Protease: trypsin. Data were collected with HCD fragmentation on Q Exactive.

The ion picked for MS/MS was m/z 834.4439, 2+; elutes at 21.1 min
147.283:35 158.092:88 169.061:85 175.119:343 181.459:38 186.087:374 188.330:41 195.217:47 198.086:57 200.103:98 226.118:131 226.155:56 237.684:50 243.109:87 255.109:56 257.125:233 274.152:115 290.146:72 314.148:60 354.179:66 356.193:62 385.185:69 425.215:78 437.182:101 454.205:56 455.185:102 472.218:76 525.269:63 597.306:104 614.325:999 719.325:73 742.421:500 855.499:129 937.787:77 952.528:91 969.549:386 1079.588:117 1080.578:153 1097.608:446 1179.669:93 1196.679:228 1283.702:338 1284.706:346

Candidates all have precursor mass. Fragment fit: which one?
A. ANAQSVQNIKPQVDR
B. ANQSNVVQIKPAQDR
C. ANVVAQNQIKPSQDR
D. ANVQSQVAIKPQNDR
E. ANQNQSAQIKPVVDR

Choice A, ANAQSVQNIKPQVDR.

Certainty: 99%
Peaks accounted for:
ion	m/z
a2	158.09
b2-NH3	169.06
y1	175.12
b2	186.09
int(AQ)	200.10
int(PQ)	226.12
int(KP)	226.16
int(QN)	243.11
b3	257.13
y2	290.15
int(NAQ)	314.15
int(QNI)	356.19
b4	385.19
b5-H2O	454.21
b5-NH3	455.19
b5	472.22
y5-NH3	597.31
y5	614.33
y6	742.42
y7	855.50
y8-NH3	952.53
y8	969.55
y9-H2O	1079.59
y9-NH3	1080.58
y9	1097.61
y10	1196.68
y11	1283.70
y11 M+1	1284.71